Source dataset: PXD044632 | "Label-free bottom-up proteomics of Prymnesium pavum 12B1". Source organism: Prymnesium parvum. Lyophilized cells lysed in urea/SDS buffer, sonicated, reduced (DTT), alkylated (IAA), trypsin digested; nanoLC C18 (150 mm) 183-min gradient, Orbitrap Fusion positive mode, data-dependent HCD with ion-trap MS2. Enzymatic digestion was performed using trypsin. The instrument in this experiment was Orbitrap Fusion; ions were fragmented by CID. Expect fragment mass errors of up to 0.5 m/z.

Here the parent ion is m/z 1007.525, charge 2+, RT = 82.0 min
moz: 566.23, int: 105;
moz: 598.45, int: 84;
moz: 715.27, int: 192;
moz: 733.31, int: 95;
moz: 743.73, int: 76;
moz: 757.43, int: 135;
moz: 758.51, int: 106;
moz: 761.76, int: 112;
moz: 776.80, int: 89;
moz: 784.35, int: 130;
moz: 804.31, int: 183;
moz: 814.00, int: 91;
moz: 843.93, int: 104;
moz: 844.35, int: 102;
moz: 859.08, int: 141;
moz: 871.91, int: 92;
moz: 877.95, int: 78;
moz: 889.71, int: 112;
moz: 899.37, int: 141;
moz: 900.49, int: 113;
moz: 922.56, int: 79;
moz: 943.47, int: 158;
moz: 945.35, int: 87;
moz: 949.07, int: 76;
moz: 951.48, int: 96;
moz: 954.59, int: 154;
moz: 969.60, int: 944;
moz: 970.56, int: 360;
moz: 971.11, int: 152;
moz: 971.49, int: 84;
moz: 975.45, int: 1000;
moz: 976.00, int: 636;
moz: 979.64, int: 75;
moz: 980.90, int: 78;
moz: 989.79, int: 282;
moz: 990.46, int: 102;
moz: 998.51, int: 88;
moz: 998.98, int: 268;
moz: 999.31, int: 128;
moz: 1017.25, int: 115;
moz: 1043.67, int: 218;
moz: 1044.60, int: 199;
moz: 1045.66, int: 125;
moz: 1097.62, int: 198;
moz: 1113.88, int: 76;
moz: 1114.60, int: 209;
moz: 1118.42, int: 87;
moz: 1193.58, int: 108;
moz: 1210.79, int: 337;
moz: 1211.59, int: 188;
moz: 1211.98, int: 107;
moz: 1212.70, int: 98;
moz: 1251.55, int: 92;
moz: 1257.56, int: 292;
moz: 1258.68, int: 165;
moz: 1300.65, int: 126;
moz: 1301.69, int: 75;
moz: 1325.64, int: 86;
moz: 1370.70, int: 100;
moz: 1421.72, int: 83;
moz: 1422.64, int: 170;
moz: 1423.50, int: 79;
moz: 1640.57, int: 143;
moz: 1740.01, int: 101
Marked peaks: 757.43 y(7), 969.60 y(9), 1097.62 y(10), 1210.79 y(11), 1325.64 y(12), 784.35 y(14)^2, 877.95 y(16)^2, 804.31 b(7), 1257.56 b(11), 1370.70 b(12), 1740.01 b(16), 899.37 b(8)-18, 1114.60 a(10), 951.48 y(9)-18 or y(17)^2, 998.51 parent-18^2, 970.56 y(9) 13C, 1211.59 y(11) 13C, 1258.68 b(11) 13C
Proposed sequence: LM(ox)EGELDLKPDLGVNVQK (secure)
Calculated monoisotopic mass: 2013.0452 Da; Bonds covered: 9 of 17; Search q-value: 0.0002; Source protein: Uncharacterized protein (AB1Y20_000018, A0AB34K4N4); Taxon: Prymnesium parvum